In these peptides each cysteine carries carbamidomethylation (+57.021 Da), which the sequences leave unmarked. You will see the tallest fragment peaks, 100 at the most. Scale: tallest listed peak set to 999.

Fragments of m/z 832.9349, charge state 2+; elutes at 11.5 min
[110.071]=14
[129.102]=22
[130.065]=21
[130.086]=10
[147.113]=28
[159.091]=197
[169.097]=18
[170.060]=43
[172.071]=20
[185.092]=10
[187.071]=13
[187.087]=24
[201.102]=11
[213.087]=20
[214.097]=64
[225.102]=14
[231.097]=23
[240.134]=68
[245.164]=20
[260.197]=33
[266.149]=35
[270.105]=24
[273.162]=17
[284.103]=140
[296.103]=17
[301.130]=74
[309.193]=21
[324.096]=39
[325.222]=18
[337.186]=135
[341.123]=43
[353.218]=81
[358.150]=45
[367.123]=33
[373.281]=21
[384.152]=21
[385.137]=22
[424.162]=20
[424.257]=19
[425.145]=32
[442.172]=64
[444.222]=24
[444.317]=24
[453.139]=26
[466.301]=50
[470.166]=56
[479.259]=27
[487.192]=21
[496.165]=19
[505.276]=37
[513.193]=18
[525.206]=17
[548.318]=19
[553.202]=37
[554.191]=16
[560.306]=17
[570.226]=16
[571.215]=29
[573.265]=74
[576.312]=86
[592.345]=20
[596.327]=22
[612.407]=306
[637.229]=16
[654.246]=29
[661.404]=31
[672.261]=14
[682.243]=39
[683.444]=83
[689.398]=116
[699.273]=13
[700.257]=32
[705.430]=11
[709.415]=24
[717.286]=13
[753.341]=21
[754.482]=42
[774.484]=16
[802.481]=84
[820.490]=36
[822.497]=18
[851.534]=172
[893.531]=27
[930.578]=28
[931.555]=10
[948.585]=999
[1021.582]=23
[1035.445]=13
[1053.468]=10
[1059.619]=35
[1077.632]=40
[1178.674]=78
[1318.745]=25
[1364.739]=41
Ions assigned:
147.11	y1 +K
260.20	y2 +L
373.28	y3 +L
444.32	y4 +A
612.41	y6 +PA
683.44	y7 +A
754.48	y8 +A
851.53	y9 +P
948.59	y10 +P
1077.63	y11 +E
1178.67	y12 +T
1364.74	y14 +GE
301.13	b2 +WN
358.15	b3 +G
487.19	b4 +E
717.29	b6 +TE
1053.47	b10
129.10	y1-H2O
130.09	y1-NH3
931.56	y10-NH3
1059.62	y11-H2O
284.10	b2-NH3
341.12	b3-NH3
470.17	b4-NH3
570.23	b5-H2O
571.22	b5-NH3
699.27	b6-H2O
700.26	b6-NH3
1035.45	b10-H2O
169.10	PA internal
172.07	NG internal
187.07	GE internal
213.09	ET-H2O internal
231.10	ET internal
240.13	PAA internal
266.15	PPA internal
337.19	PPAA internal
353.22	PAAL internal
466.30	PAALL internal
479.26	PAAPAA internal
505.28	PPAAPA internal
159.09	immonium W
Peptide matches:
1) WNGETEPPAAPAALLK (prob. 0.99)
Elemental formula: C76H117N19O23 | Calculated mass: 1663.8570 Da | Explained intensity: 68% | Bond coverage: 13 of 15 | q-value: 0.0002 | Measured neutral mass: 1663.855 Da | Residues the ladder does not order: W1-N2, P11-A12

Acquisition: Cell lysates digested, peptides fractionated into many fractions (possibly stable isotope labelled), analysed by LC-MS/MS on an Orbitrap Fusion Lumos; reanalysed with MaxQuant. The enzyme used for digestion was trypsin. The instrument used was Orbitrap Fusion Lumos.